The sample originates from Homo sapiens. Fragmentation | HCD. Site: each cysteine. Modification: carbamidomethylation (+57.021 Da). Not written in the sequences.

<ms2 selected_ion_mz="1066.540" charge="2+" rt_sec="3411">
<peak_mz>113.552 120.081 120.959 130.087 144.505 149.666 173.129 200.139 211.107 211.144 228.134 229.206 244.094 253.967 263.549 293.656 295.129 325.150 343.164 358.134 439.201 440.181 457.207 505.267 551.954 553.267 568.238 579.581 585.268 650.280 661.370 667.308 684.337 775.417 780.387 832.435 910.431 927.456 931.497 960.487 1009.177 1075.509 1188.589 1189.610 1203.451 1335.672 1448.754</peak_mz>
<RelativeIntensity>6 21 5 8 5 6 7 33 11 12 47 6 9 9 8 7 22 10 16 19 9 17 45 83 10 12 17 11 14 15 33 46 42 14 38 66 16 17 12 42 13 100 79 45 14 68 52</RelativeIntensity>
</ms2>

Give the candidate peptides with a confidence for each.
* NLNDQVLFIDQGNRPLFE (firm)

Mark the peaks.
295.129: y2, 505.267: y4, 661.370: y5, 775.417: y6, 832.435: y7, 960.487: y8, 1075.509: y9, 1188.589: y10, 1335.672: y11, 1448.754: y12, 228.134: b2, 457.207: b4, 585.268: b5, 684.337: b6, 211.107: b2-NH3, 325.150: b3-NH3, 439.201: b4-H2O, 440.181: b4-NH3, 568.238: b5-NH3, 667.308: b6-NH3, 780.387: b7-NH3, 927.456: b8-NH3, 200.139: a2, 211.144: int(PL), 244.094: int(DQ), 343.164: int(LND), 358.134: int(NDQ), 120.081: F immonium

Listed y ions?
y2, y4, y5, y6, y7, y8, y9, y10, y11 and y12.

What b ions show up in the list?
b2, b4, b5 and b6.

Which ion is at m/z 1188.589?
That peak, m/z 1188.589, is y10: the last 10 residues (IDQGNRPLFE), charge 1+.

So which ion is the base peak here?
Ion y9 is the peak at m/z 1075.509: the last 9 residues (DQGNRPLFE), charge 1+.